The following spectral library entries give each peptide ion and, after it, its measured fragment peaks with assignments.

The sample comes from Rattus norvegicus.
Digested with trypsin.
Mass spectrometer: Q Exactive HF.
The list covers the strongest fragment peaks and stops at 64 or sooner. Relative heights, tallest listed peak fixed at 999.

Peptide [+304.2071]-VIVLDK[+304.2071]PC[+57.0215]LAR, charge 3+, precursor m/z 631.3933
[
[110.071,40],
[175.119,168] [y1],
[230.170,69],
[233.180,54],
[304.162,40],
[305.214,111] [intact tag],
[323.225,34],
[376.288,72] [a1],
[388.289,53],
[404.283,214] [b1],
[517.367,137] [b2],
[599.296,46] [y5-NH3],
[616.323,197] [y5],
[616.435,112] [b3],
[647.405,28],
[729.520,39] [b4],
[843.388,38],
[844.546,210] [b5],
[870.460,39],
[887.489,70],
[888.485,173],
[890.498,44],
[891.499,75],
[892.502,180],
[1048.626,490] [y6],
[1100.552,53],
[1103.558,42],
[1115.599,28],
[1116.713,43],
[1119.611,32],
[1119.722,37],
[1163.652,116] [y7],
[1218.680,69],
[1261.689,110],
[1276.738,188] [y8],
[1276.848,150] [b6],
[1327.750,83],
[1331.762,94],
[1375.805,244] [y9],
[1427.820,29],
[1488.889,315] [y10],
[1498.853,69],
[1505.878,71],
[1553.864,88],
[1558.886,42],
[1561.894,60],
[1569.894,146],
[1571.890,454],
[1575.912,67],
[1577.915,250],
[1579.921,162],
[1580.920,186],
[1587.957,54],
[1598.885,107],
[1606.915,49],
[1659.989,51],
[1663.002,52],
[1714.004,47],
[1717.020,83],
[1731.025,853],
[1735.038,999],
[1761.025,74],
[1764.036,34],
[1892.162,936] [precursor]
]
Conf.: secure, 99%

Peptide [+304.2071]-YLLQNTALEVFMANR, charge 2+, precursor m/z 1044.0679
[
[120.081,19] [imm. F],
[175.119,32] [y1],
[230.170,18],
[233.180,13],
[298.140,13],
[305.215,22] [intact tag],
[440.283,29] [a1],
[451.320,23],
[459.246,13],
[468.278,102] [b1],
[491.240,11] [y4],
[553.367,11] [a2],
[581.362,83] [b2],
[621.426,17],
[638.308,20] [y5],
[663.308,14],
[694.447,60] [b3],
[727.305,42],
[737.376,39] [y6],
[744.380,15],
[806.458,11],
[815.383,16],
[822.505,38] [b4],
[866.419,19] [y7],
[909.513,19],
[936.548,20] [b5],
[973.493,12],
[979.504,22] [y8],
[1014.422,14],
[1019.478,11],
[1037.488,21],
[1037.595,25] [b6],
[1050.541,29] [y9],
[1090.622,24] [b7-H2O],
[1096.458,16],
[1108.634,30] [b7],
[1151.584,38] [y10],
[1185.500,11],
[1207.592,10],
[1221.717,25] [b8],
[1257.640,32],
[1265.630,58] [y11],
[1350.761,33] [b9],
[1370.731,12],
[1376.667,20] [y12-NH3],
[1393.691,76] [y12],
[1419.669,18],
[1437.681,11],
[1449.828,18] [b10],
[1462.619,13],
[1506.775,75] [y13],
[1619.858,72] [y14],
[1667.858,33],
[1782.923,15],
[1857.963,15],
[1908.969,18],
[1912.983,23],
[1926.994,133],
[1930.004,194],
[1955.993,17],
[2070.108,92],
[2087.128,999] [precursor]
]
Conf.: secure, 99%

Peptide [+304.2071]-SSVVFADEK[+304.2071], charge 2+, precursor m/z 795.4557
[
[110.071,214],
[120.081,103] [imm. F],
[136.076,102],
[138.055,81],
[175.119,191],
[179.170,45],
[230.170,218],
[232.177,93],
[233.180,167],
[246.127,49],
[246.156,147],
[274.122,52],
[305.215,237] [intact tag],
[323.225,306],
[345.159,112],
[348.257,96],
[388.288,68],
[392.246,84] [b1],
[432.221,140],
[451.320,296] [y1],
[479.279,100] [b2],
[538.353,49],
[550.353,77] [a3],
[578.347,197] [b3],
[580.362,224] [y2],
[667.396,80],
[677.416,275] [b4],
[695.391,103] [y3],
[766.427,126] [y4],
[778.390,58],
[786.450,58] [precursor-H2O++],
[824.484,154] [b5],
[860.460,47],
[895.524,114] [b6],
[913.495,234] [y5],
[931.496,92],
[998.547,55],
[1010.549,214] [b7],
[1012.564,169] [y6],
[1078.567,99],
[1139.589,106] [b8],
[1209.605,101],
[1285.696,73],
[1357.730,60],
[1360.739,51],
[1363.698,45],
[1364.700,93],
[1392.763,79],
[1410.746,106],
[1414.759,114],
[1428.765,943],
[1432.776,719],
[1462.787,60],
[1523.828,166],
[1553.799,57],
[1589.911,890] [precursor],
[1623.832,53],
[1769.897,61],
[2079.085,71],
[2151.121,63],
[2192.138,49],
[2205.139,201],
[2223.161,999],
[2227.176,210]
]
Conf.: secure, 99%

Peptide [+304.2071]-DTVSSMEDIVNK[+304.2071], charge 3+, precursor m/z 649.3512
[
[110.071,353],
[120.081,141],
[136.076,50],
[143.081,57],
[175.119,84],
[191.085,50] [internal-SM-CO],
[201.123,66] [internal-TV],
[219.079,56] [internal-SM],
[230.170,225],
[232.177,76],
[233.180,155],
[245.077,53] [internal-ED],
[246.090,168],
[261.090,65] [internal-ME],
[305.214,853] [intact tag],
[317.128,199],
[323.225,342],
[348.257,52],
[376.117,132] [internal-MED],
[376.251,49],
[388.288,999],
[405.314,77],
[418.298,55],
[420.241,100] [b1],
[440.283,50],
[451.320,749] [y1],
[463.149,51] [internal-SMED],
[463.282,57],
[521.289,244] [b2],
[531.310,67],
[548.299,59],
[548.335,191] [y2-NH3],
[548.374,77],
[550.181,53],
[564.330,134],
[565.363,778] [y2],
[566.343,202],
[576.331,700],
[592.362,81] [a3],
[605.394,105],
[620.357,412] [b3],
[621.390,475],
[631.373,119],
[647.404,68] [y3-NH3],
[661.386,72],
[664.432,490] [y3],
[667.395,384],
[689.379,217] [b4-H2O],
[707.389,285] [b4],
[758.399,120],
[776.410,525] [b5-H2O],
[777.514,50] [y4],
[780.479,184],
[794.421,555] [b5],
[892.984,60],
[907.449,59] [b6-H2O],
[909.522,55],
[910.523,65],
[925.460,126] [b6],
[1054.504,80] [b7],
[1169.531,816] [b8],
[1719.972,185],
[1724.987,111],
[1881.108,158]
]
Conf.: secure, 99%